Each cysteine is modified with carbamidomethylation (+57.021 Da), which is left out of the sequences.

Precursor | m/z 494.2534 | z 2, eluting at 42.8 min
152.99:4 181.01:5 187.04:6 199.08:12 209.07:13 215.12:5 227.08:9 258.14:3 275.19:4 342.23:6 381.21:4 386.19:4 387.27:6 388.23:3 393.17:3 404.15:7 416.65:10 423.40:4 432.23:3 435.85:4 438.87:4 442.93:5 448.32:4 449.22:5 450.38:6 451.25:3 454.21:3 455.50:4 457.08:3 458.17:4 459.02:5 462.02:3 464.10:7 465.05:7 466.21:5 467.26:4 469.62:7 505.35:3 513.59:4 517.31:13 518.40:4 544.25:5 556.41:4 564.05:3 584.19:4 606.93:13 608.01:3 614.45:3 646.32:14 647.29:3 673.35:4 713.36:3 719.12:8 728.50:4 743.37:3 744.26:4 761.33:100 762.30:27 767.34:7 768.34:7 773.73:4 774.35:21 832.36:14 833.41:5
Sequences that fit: {"(ac)-LADELEQK": "75%"}
Measured neutral mass: 986.492 Da
Marked peaks:
mz,ion
761.33,y6
762.30,y6 isotope
646.32,y5
832.36,y7
517.31,y4
209.07,b2-H2O
199.08,a2
416.65,y7 2+
227.08,b2
404.15,y3
342.23,b3
833.41,y7 isotope
584.19,b5
386.19,y3-H2O
275.19,y2
518.40,y4 isotope
713.36,b6
743.37,y6-H2O
647.29,y5 isotope
258.14,y2-NH3

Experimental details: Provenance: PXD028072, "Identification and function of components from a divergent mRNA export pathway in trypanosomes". The sample originates from Trypanosoma cruzi Dm28c. Conditions of this sample: strain: Dm28c; genotype: wild type. Protease: trypsin. Which instrument? LTQ Orbitrap XL ETD. Expect fragment mass errors of up to 0.5 m/z.